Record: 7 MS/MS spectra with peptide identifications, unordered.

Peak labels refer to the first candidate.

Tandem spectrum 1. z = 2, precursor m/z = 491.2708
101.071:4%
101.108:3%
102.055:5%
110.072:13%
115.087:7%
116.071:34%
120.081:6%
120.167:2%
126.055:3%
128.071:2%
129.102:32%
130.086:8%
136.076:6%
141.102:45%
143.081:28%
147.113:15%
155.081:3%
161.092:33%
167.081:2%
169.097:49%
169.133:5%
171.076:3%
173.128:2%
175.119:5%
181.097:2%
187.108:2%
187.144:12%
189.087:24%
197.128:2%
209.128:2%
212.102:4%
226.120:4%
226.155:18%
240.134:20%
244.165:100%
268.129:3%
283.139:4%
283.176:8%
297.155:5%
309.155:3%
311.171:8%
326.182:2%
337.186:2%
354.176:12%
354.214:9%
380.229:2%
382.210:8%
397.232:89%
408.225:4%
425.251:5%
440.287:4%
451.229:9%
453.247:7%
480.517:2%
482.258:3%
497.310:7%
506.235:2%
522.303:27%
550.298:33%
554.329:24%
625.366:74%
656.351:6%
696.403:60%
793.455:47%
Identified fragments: 147.11 y1 +K, 244.17 y2 +P, 440.29 y4 +PV, 497.31 y5 +G, 554.33 y6 +G, 625.37 y7 +A, 696.40 y8 +A, 793.46 y9 +P, 397.23 y9++, 189.09 b2 +ST, 129.10 y1-H2O, 130.09 y1-NH3, 226.16 y2-H2O, 171.08 b2-H2O, 268.13 b3-H2O, 161.09 a2, 115.09 AA-CO internal, 141.10 PA-CO internal, 143.08 AA internal, 155.08 GP internal, 169.10 PA internal, 169.13 PV-CO internal, 197.13 PV internal, 212.10 GGP internal, 240.13 PAA internal, 283.14 AGGP internal, 297.16 PAAG internal, 311.17 GGPV internal, 354.18 PAAGG internal, 451.23 PAAGGP internal, 101.11 imm. K
Rank 1: STPAAGGPVPK (prob. 99%)
Mods: none | Mass error: -2.1 ppm | Cleavages seen: 8 of 10 | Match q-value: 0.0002 | Source protein: LD17611p (U3-55K, Q8MSW9) | Residues: 38-48

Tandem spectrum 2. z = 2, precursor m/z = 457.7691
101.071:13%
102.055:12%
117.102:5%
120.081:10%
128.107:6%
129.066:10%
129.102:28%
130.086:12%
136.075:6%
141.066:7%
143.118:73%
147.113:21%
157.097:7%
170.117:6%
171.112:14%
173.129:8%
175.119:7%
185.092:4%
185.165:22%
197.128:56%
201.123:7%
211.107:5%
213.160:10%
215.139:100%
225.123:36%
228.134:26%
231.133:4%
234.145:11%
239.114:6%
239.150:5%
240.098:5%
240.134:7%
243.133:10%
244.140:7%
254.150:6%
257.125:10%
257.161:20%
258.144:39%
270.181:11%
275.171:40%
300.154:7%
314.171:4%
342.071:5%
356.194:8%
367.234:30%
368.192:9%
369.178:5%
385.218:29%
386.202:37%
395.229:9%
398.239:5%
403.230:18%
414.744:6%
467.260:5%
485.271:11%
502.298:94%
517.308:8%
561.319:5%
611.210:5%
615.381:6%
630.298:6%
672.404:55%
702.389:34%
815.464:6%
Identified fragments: 147.11 y1 +K, 275.17 y2 +Q, 403.23 y3 +Q, 502.30 y4 +V, 615.38 y5 +I, 672.40 y6 +G, 243.13 b2 +EL, 300.15 b3 +G, 129.10 y1-H2O, 130.09 y1-NH3, 257.16 y2-H2O, 258.14 y2-NH3, 385.22 y3-H2O, 386.20 y3-NH3, 485.27 y4-NH3, 225.12 b2-H2O, 395.23 b4-H2O, 102.06 a1, 215.14 a2, 143.12 LG-CO internal, 171.11 LG internal, 185.17 IV-CO internal, 213.16 IV internal, 228.13 VQ internal, 257.13 QQ internal, 270.18 GIV internal, 356.19 VQQ internal, 398.24 GIVQ internal, 101.07 imm. Q
Rank 1: ELGIVQQK (prob. 99%)
Mods: none | Mass error: +0.4 ppm | Cleavages seen: 6 of 7 | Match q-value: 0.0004 | Source protein: Probable U3 small nucleolar RNA-associated protein 11 (CG1789, Q9W3C0) | Residues: 193-200

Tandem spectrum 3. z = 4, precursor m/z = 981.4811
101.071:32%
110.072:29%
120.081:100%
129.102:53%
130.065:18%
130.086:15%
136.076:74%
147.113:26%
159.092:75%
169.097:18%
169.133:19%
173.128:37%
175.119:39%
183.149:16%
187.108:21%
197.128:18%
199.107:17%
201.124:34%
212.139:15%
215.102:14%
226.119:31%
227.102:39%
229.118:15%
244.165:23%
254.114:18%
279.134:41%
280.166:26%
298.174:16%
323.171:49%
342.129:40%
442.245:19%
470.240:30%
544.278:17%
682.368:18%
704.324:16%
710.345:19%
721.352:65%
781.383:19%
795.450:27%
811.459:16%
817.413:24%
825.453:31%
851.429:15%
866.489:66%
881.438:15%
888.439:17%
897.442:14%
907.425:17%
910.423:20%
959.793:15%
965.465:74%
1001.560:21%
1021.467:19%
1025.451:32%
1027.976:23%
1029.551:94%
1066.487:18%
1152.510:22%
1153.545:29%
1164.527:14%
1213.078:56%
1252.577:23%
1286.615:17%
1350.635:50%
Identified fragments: 175.12 y1 +R, 710.35 y6, 781.38 y7 +A, 910.42 y8 +E, 1025.45 y9 +D, 1153.55 y10 +K, 1027.98 y18++, 1213.08 y22++, 1286.62 y23++ +F, 1350.64 y24++ +Q, 965.47 y26+++ +PP, 682.37 b6, 795.45 b7 +L, 866.49 b8 +A, 1029.55 b9 +Y, 1001.56 a9, 169.10 SV-H2O internal, 173.13 SL-CO internal, 187.11 SV internal, 201.12 SL internal, 226.12 PQ internal, 323.17 PPQ internal, 470.24 PPQF internal, 101.07 imm. Q, 110.07 imm. H, 120.08 imm. F, 136.08 imm. Y
Rank 1: LFHGLNLAYPPQFPSSVLQDSEESLKDEASFVSDR (prob. 90%)
Mods: none | Mass error: -2.8 ppm | Cleavages seen: 14 of 34 | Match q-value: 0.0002 | Source protein: Pescadillo homolog (CG4364, Q9VL96) | Residues: 238-272

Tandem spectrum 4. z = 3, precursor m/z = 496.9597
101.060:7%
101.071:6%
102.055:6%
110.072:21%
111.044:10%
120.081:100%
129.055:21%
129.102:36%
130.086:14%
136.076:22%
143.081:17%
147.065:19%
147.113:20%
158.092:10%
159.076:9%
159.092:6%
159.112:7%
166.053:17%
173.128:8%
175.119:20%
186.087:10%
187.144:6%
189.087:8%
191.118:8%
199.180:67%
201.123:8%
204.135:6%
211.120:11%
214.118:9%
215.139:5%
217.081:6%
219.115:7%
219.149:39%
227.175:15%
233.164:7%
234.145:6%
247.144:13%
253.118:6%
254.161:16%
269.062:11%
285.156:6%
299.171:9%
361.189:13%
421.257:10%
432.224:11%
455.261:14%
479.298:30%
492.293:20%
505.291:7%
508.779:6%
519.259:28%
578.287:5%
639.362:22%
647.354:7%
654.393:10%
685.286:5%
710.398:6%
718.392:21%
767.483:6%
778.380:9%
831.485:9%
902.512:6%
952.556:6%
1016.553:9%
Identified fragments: 147.11 y1 +K, 204.14 y2 +G, 519.26 y5 +PM[+15.9949]A, 647.35 y6 +K, 718.39 y7 +A, 902.51 y9 +AI, 1016.55 y10 +N, 508.78 y10++, 227.18 b2 +LI, 129.10 y1-H2O, 130.09 y1-NH3, 455.26 y5-CH4SO, 654.39 y7-CH4SO, 952.56 y10-CH4SO, 199.18 a2, 285.16 VNA internal, 299.17 NAI internal, 361.19 FVN internal, 432.22 FVNA internal, 120.08 imm. F
Rank 1: LIFVNAIAKPM[+15.9949]AGK (prob. 99%)
Mods: oxidation on M11 | Mass error: +2.6 ppm | Cleavages seen: 8 of 13 | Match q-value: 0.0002 | Source protein: H/ACA ribonucleoprotein complex subunit 2 (NHP2, Q9V3U2) | Residues: 34-47

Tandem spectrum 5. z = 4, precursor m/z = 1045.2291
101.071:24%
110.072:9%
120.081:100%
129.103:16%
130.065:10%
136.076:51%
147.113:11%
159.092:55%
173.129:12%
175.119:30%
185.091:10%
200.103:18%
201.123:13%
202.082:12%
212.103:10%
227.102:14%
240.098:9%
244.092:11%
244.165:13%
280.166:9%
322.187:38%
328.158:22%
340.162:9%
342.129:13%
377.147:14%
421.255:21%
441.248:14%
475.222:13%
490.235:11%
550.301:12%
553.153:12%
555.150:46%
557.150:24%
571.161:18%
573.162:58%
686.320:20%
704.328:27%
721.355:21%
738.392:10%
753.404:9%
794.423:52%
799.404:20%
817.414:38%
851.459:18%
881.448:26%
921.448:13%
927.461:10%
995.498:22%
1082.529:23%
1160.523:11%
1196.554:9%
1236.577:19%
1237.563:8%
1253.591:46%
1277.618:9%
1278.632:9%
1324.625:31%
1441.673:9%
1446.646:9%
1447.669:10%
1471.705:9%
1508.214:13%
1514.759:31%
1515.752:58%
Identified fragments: 175.12 y1 +R, 322.19 y2 +F, 421.26 y3 +V, 550.30 y4 +E, 794.42 y6 +PF, 881.45 y7 +S, 995.50 y8 +N, 1082.53 y9 +S, 1196.55 y10 +N, 1253.59 y11 +G, 1324.63 y12 +A, 1471.71 y13 +F, 200.10 b2 +AQ, 328.16 b3 +Q, 441.25 b4 +L, 1236.58 y11-NH3, 1237.56 y24-H2O++, 738.39 b7-NH3, 851.46 b8-NH3, 377.15 FDN internal, 101.07 imm. Q, 120.08 imm. F
Rank 1: AQQLNSLLDQQEGFGGGGGGNNSTFDNFAGNSNSPFEVFR (prob. 90%)
Mods: none | Mass error: +1.8 ppm | Cleavages seen: 15 of 39 | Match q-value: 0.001

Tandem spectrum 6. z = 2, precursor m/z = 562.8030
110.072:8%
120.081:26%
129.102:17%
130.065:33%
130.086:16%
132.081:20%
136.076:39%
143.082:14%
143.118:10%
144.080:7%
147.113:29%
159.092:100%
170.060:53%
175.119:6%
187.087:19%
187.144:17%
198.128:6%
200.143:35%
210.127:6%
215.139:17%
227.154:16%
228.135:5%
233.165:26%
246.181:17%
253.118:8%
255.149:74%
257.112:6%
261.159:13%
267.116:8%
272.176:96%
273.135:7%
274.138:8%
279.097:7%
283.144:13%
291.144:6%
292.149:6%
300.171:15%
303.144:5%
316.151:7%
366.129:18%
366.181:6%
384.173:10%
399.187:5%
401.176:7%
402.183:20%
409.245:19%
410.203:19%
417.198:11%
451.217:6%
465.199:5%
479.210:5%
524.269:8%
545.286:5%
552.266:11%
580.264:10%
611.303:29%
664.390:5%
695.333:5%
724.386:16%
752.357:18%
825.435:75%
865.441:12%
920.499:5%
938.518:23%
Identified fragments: 147.11 y1 +K, 246.18 y2 +V, 409.25 y3 +Y, 524.27 y4 +D, 611.30 y5 +S, 724.39 y6 +L, 825.44 y7 +T, 938.52 y8 +L, 300.17 b2 +WL, 129.10 y1-H2O, 130.09 y1-NH3, 272.18 a2, 187.14 LT-CO internal, 215.14 LT internal, 279.10 DY internal, 316.15 LSD internal, 366.13 SDY internal, 417.20 TLSD internal, 465.20 SDYV internal, 479.21 LSDY internal, 136.08 imm. Y, 159.09 imm. W
Rank 1: WLTLSDYVK (prob. 99%)
Mods: none | Mass error: +0.1 ppm | Cleavages seen: 8 of 8 | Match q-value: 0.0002 | Source protein: RE65257p (kin17, Q8SXR2) | Residues: 112-120

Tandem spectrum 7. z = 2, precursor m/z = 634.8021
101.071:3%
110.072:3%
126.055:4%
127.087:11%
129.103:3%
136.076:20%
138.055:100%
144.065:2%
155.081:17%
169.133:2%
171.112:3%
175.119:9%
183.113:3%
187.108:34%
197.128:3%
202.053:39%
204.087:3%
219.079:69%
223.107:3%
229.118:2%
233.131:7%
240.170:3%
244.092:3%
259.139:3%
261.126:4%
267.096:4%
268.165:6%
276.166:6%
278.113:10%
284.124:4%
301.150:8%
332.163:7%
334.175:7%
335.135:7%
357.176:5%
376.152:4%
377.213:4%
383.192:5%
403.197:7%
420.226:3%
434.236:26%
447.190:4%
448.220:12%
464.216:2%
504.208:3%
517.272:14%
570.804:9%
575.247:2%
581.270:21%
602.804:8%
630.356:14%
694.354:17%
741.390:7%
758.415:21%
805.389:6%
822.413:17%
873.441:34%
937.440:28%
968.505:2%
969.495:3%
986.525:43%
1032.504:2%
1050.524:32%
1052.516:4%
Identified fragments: 175.12 y1 +R, 276.17 y2 +T, 377.21 y3 +T, 434.24 y4 +G, 581.27 y5 +M[+15.9949], 694.35 y6 +L, 822.41 y7 +Q, 937.44 y8 +D, 1050.52 y9 +L, 219.08 b2 +AM[+15.9949], 332.16 b3 +L, 447.19 b4 +D, 575.25 b5 +Q, 259.14 y2-NH3, 517.27 y5-CH4SO, 630.36 y6-CH4SO, 758.42 y7-CH4SO, 805.39 y7-NH3, 403.20 y7-NH3++, 873.44 y8-CH4SO, 986.53 y9-CH4SO, 1032.50 y9-H2O, 155.08 b2-CH4SO, 268.17 b3-CH4SO, 383.19 b4-CH4SO, 602.80 precursor-CH4SO++, 357.18 LDQ internal, 376.15 M[+15.9949]LD internal, 504.21 M[+15.9949]LDQ internal, 101.07 imm. Q
Rank 1: AM[+15.9949]LDQLM[+15.9949]GTTR (prob. 99%)
Mods: oxidation on M2 and oxidation on M7 | Mass error: -0.3 ppm | Cleavages seen: 9 of 10 | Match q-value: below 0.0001 | Source protein: Putative RNA-binding protein Alsin2 (Alsin2, Q9VVI1) | Residues: 16-26

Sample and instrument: The specimen is from Drosophila melanogaster. The digesting enzyme was trypsin. Tandem mass spectra were obtained on Q Exactive by means of HCD fragmentation.